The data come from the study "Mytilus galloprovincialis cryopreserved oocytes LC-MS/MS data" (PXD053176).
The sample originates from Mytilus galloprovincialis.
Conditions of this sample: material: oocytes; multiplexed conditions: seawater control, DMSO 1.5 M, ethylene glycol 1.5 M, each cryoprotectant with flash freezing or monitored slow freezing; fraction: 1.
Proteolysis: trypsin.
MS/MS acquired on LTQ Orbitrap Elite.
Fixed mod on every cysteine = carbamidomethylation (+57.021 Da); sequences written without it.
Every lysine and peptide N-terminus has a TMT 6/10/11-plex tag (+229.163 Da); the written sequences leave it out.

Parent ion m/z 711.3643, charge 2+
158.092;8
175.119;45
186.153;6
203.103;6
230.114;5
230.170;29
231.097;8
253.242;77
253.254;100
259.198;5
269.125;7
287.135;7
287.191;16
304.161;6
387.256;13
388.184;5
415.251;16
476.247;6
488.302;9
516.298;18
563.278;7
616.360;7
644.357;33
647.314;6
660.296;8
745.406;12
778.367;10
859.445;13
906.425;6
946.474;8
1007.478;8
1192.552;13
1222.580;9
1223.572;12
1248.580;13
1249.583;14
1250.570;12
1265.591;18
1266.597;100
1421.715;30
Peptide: GQTQANSTTER
Conf.: almost certain, 99%
Alternative assignments: none in contention
Modified residues: only the fixed ones
Chemical formula: C53[13C]4H97N18[15N]O23
Calculated mass: 1420.7109 Da
Backbone bonds with an ion: 6 of 10
Precursor neutral mass: 1420.714 Da
Order not shown by the fragments: A5-T9
Fragment annotation: 158.092 -> y1-NH3, 175.119 -> y1, 230.170 -> cleaved tag, 259.198 -> a1, 287.135 -> y2-NH3, 287.191 -> b1, 304.161 -> y2, 387.256 -> a2, 388.184 -> y3-NH3, 415.251 -> b2, 488.302 -> a3, 516.298 -> b3, 616.360 -> a4, 644.357 -> b4, 778.367 -> y7, 906.425 -> y8, 1007.478 -> y9, 1421.715 -> precursor